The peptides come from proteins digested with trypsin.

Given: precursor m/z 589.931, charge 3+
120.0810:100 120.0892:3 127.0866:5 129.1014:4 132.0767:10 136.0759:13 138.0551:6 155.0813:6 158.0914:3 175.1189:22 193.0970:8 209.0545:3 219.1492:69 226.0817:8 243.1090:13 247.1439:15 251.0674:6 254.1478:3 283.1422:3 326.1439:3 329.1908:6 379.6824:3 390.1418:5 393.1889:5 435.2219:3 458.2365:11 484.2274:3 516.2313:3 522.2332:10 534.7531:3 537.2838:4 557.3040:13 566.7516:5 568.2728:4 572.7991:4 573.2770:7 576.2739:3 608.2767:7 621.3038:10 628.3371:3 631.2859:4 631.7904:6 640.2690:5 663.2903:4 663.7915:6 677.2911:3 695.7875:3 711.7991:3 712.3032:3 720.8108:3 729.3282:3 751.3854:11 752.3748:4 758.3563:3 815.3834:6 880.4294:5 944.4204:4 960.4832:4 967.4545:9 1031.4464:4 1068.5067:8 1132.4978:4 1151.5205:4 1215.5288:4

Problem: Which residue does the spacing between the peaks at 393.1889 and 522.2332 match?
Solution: Measured gap 129.0443 versus residue mass 129.0426: a match to glutamate (E).

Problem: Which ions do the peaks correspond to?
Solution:
120.0810 F immonium
158.0914 y(1)-NH3+
175.1189 y(1)+
219.1492 a(2)+
243.1090 NQ internal
247.1439 b(2)+
329.1908 y(3)-CH4SO+
379.6824 y(6)++
390.1418 NQM[Oxidation] internal
393.1889 y(3)+
458.2365 y(4)-CH4SO+
484.2274 y(9)-CH4SO++
516.2313 y(9)++
522.2332 y(4)+
534.7531 y(10)-CH4SO++
557.3040 y(5)-CH4SO+
566.7516 y(10)++
621.3038 y(5)+
640.2690 y(11)++
695.7875 y(12)-NH3++
751.3854 y(7)-CH4SO+
758.3563 y(6)+
815.3834 y(7)+
944.4204 y(8)+
967.4545 y(9)-CH4SO+
1031.4464 y(9)+
1068.5067 y(10)-CH4SO+
1132.4978 y(10)+
1215.5288 y(11)-CH4SO+

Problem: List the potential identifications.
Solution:
#1 FVNQM[Oxidation]TSEGHVEAM[Oxidation]R [99%]

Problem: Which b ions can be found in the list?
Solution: b2.

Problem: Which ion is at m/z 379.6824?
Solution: Ion: y(6)++. m/z: 379.6824. Corresponds to the last 6 residues (HVEAMR), charge 2+.